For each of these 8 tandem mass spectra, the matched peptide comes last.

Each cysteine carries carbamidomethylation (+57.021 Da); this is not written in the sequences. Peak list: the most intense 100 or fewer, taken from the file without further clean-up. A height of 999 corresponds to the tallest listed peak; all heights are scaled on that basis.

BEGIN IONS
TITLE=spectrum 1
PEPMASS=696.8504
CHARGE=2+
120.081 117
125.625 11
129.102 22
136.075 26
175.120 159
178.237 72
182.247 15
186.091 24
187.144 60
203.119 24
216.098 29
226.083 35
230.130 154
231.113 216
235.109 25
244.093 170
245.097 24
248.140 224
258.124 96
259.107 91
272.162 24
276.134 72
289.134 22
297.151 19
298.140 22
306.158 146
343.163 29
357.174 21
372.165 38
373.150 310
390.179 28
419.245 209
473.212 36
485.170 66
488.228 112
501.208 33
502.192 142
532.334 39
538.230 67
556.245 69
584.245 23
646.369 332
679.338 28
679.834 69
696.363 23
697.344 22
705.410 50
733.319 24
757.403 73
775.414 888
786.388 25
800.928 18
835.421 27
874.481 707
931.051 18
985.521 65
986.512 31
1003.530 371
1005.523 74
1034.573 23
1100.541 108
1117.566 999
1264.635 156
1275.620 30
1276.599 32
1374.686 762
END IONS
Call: QFNEVENIIMR (99%)
Annotation: 120.081 imm(F) | 175.120 y1 | 216.098 internal NE-CO | 226.083 internal NE-H2O | 244.093 internal NE | 245.097 internal NE M+1 | 248.140 a2 | 258.124 b2-H2O | 259.107 b2-NH3 | 276.134 b2 | 289.134 y2-NH3 | 306.158 y2 | 343.163 internal NEV | 357.174 internal ENI | 372.165 b3-H2O | 373.150 b3-NH3 | 390.179 b3 | 419.245 y3 | 501.208 b4-H2O | 502.192 b4-NH3 | 532.334 y4 | 646.369 y5 | 757.403 y6-H2O | 775.414 y6 | 874.481 y7 | 985.521 y8-H2O | 986.512 y8-NH3 | 1003.530 y8 | 1100.541 y9-NH3 | 1117.566 y9 | 1264.635 y10

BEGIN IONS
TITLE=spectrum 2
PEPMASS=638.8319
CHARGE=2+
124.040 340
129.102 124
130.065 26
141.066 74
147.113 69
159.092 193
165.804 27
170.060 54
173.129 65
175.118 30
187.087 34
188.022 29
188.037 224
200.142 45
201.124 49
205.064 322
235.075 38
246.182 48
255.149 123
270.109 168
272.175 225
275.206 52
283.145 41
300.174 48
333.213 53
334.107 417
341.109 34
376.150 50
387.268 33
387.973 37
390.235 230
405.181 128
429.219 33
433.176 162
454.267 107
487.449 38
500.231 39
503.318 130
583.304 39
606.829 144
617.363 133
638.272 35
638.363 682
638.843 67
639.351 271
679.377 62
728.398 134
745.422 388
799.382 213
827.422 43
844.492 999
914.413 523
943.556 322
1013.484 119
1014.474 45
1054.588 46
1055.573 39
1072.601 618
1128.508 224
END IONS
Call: GM(ox)EVVQNIGSVK (99%)
Annotation: 129.102 y1-H2O | 141.066 b2-CH4SO | 147.113 y1 | 205.064 b2 | 246.182 y2 | 270.109 b3-CH4SO | 333.213 y3 | 334.107 b3 | 390.235 y4 | 405.181 a4 | 433.176 b4 | 503.318 y5 | 606.829 precursor-CH4SO++ | 617.363 y6 | 728.398 y7-NH3 | 745.422 y7 | 844.492 y8 | 943.556 y9 | 1054.588 y10-H2O | 1055.573 y10-NH3 | 1072.601 y10

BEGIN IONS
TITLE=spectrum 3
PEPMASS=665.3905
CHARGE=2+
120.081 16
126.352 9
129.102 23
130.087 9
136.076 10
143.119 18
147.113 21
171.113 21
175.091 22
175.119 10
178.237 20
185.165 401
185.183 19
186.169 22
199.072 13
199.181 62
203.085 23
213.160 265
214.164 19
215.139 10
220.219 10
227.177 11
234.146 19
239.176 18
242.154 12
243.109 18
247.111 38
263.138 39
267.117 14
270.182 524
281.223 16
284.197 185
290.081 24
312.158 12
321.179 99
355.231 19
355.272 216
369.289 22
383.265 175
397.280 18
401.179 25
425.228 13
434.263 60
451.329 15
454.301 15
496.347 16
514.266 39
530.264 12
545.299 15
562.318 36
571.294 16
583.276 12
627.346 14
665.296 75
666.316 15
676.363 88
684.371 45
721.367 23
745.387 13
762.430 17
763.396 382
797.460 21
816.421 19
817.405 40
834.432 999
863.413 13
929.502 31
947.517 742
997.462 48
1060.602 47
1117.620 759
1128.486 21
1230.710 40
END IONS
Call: VLGLIASNQLSSK (99%)
Annotation: 129.102 y1-H2O | 130.087 y1-NH3 | 143.119 internal LG-CO | 147.113 y1 | 171.113 internal LG | 185.165 a2 | 186.169 a2 M+1 | 199.181 internal LI-CO | 213.160 b2 | 214.164 b2 M+1 | 227.177 internal LI | 234.146 y2 | 243.109 internal NQ | 270.182 b3 | 284.197 internal LGL | 321.179 y3 | 355.272 a4 | 383.265 b4 | 397.280 internal LGLI | 401.179 internal ASNQ | 434.263 y4 | 496.347 b5 | 545.299 y5-NH3 | 562.318 y5 | 676.363 y6 | 745.387 y7-H2O | 763.396 y7 | 816.421 y8-H2O | 817.405 y8-NH3 | 834.432 y8 | 929.502 y9-H2O | 947.517 y9 | 1060.602 y10 | 1117.620 y11 | 1230.710 y12

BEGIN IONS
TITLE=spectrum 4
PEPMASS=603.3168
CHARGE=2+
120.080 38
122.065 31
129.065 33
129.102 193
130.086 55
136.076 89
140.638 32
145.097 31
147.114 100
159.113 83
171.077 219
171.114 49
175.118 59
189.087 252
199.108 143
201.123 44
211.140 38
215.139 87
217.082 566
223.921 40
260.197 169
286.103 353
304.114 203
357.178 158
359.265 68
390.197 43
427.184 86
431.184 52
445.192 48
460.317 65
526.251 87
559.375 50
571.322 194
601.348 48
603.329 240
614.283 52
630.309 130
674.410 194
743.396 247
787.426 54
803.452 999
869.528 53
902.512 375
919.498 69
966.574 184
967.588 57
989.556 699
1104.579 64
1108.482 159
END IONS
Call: TDSVEDVTVIK (99%)
Annotation: 129.102 y1-H2O | 130.086 y1-NH3 | 147.114 y1 | 189.087 a2 | 201.123 internal VT | 217.082 b2 | 260.197 y2 | 286.103 b3-H2O | 304.114 b3 | 359.265 y3 | 445.192 internal EDVT | 460.317 y4 | 674.410 y6 | 803.452 y7 | 902.512 y8 | 989.556 y9 | 1104.579 y10

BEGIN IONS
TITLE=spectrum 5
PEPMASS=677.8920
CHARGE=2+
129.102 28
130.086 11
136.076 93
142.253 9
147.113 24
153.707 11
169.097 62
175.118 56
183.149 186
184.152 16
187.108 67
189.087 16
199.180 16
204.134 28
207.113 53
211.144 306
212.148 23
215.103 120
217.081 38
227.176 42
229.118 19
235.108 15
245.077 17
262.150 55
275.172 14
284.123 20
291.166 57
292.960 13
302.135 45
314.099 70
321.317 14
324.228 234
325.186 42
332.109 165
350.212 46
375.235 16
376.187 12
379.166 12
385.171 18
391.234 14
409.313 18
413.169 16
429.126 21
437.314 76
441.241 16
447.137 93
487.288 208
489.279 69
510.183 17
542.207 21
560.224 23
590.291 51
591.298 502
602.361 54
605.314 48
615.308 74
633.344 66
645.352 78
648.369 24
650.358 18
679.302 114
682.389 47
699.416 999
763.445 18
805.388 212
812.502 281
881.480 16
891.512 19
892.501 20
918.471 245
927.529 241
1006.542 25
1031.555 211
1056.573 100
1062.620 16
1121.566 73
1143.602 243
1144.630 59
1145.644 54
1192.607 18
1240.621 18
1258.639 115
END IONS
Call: PLIIICGTPVSGK (99%)
Annotation: 129.102 y1-H2O | 130.086 y1-NH3 | 147.113 y1 | 183.149 a2 | 184.152 a2 M+1 | 187.108 y2-NH3 | 204.134 y2 | 211.144 b2 | 212.148 b2 M+1 | 291.166 y3 | 324.228 b3 | 437.314 b4 | 487.288 y5 | 645.352 y7 | 805.388 y8 | 918.471 y9 | 1031.555 y10 | 1144.630 y11

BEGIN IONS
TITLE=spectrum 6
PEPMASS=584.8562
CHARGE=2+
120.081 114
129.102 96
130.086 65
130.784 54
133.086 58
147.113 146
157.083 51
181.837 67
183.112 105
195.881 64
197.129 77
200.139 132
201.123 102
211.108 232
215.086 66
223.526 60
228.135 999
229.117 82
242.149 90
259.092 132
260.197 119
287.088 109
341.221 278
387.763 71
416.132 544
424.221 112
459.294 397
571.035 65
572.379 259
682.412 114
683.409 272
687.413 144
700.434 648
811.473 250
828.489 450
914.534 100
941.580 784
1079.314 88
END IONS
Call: LNLQQLAQLK (99%)
Annotation: 129.102 y1-H2O | 130.086 y1-NH3 | 147.113 y1 | 200.139 a2 | 211.108 b2-NH3 | 228.135 b2 | 242.149 internal LQ | 260.197 y2 | 341.221 b3 | 459.294 y4 | 572.379 y5 | 683.409 y6-NH3 | 700.434 y6 | 811.473 y7-NH3 | 828.489 y7 | 941.580 y8

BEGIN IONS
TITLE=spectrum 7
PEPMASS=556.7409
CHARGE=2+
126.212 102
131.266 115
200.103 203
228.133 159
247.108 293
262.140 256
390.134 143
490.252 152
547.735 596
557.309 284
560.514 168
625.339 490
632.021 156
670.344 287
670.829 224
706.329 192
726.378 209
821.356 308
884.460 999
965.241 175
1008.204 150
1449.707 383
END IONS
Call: QYDSEVEDK (99%)
Annotation: 262.140 y2 | 390.134 b3-NH3 | 490.252 y4 | 547.735 precursor-H2O++ | 706.329 y6 | 821.356 y7

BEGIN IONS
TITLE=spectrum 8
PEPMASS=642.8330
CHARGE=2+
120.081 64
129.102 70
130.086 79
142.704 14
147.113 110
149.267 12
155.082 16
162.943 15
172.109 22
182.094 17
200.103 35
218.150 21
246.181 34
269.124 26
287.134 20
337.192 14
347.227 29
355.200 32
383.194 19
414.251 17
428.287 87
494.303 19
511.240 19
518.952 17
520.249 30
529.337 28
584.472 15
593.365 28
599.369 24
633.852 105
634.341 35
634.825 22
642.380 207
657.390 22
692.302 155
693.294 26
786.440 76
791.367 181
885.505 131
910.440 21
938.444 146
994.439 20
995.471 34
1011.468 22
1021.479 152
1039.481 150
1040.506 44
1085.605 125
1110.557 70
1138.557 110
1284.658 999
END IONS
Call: RYEQDVFTVK (99%)
Annotation: 120.081 imm(F) | 129.102 y1-H2O | 130.086 y1-NH3 | 147.113 y1 | 246.181 y2 | 347.227 y3 | 494.303 y4 | 511.240 b8-H2O++ | 520.249 b8++ | 593.365 y5 | 692.302 b5 | 791.367 b6 | 910.440 a7 | 938.444 b7 | 1021.479 b8-H2O | 1039.481 b8 | 1110.557 y9-H2O | 1138.557 b9 | 1284.658 precursor

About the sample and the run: The study covers Spodoptera frugiperda and Trichoplusia ni. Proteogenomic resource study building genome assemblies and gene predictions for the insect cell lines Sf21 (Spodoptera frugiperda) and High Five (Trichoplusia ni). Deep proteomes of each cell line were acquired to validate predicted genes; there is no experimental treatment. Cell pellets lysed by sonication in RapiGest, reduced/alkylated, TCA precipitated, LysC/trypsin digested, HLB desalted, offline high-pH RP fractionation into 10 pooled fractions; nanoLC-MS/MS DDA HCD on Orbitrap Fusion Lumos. The proteins had been digested by trypsin. The software merged each recognised isotope cluster into one peak at charge 1.